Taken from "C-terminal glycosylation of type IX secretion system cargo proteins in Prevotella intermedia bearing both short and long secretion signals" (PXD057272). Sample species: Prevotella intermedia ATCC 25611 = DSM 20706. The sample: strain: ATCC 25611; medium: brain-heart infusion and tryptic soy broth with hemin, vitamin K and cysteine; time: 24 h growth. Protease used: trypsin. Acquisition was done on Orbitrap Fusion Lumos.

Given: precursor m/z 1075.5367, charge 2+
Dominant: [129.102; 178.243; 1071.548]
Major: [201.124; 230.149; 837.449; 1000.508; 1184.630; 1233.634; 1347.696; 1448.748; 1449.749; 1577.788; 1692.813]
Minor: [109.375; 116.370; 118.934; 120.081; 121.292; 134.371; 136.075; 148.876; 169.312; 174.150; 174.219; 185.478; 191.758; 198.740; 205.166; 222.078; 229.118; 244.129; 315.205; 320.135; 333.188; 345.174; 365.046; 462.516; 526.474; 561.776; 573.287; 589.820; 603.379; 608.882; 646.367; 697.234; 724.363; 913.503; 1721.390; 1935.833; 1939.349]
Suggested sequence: DLTKDETYIAYIVYEGTR, probability 0.99
Modified residues: none
Elemental formula: C97H148N22O33
Error: +0.4 ppm
Intensity explained: 50%
Neutral mass: 2149.059 Da
Residues whose order the peaks leave open: D1-L2, T3-K4, V13-E15, G16-R18
Fragment ions: 1071.548 y9, 1184.630 y10, 1692.813 y14, 1449.749 y12 M+1, 1347.696 y11, 1000.508 y8, 230.149 internal TK, 837.449 y7, 1448.748 y12, 201.124 a2, 1577.788 y13, 229.118 b2, 333.188 y3, 724.363 y6, 573.287 b5, 244.129 internal KD, 345.174 internal TKD, 136.075 immonium Y